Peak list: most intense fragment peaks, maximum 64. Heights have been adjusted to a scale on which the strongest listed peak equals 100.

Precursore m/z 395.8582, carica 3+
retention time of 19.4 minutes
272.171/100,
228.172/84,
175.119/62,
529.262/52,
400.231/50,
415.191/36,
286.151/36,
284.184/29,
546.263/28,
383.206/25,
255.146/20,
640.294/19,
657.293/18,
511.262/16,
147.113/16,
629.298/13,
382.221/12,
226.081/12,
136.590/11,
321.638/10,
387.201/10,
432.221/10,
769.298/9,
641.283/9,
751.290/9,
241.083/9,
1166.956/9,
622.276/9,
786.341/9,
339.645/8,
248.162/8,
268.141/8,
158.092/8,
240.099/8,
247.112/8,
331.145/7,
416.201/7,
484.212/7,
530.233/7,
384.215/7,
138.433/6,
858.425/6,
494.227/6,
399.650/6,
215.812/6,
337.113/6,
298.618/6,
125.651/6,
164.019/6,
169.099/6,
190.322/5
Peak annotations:
m/z 175.119: y1 +R
m/z 272.171: y2 +P
m/z 136.590: y2^2+
m/z 400.231: y3 +Q
m/z 286.151: b2 +RE
m/z 415.191: b3 +E
m/z 657.293: b5 +NQ
m/z 786.341: b6 +E
m/z 158.092: y1-NH3
m/z 255.146: y2-NH3
m/z 382.221: y3-H2O
m/z 383.206: y3-NH3
m/z 511.262: y4-H2O
m/z 640.294: y5-NH3
m/z 268.141: b2-H2O
m/z 769.298: b6-NH3
m/z 387.201: a3
m/z 629.298: a5
Likeliest peptide: REENQEQPR, 0.99
Mods: none; Backbone bonds with an ion: 6 of 8; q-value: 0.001; Species: Homo sapiens; Measured neutral mass: 1184.553 Da; Residues whose order the peaks leave open: R1-E2, N4-Q5

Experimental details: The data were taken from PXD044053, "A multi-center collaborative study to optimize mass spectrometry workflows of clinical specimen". The sample under study is from Homo sapiens. Proteolytic enzyme: trypsin. The experiment used HCD for fragmentation.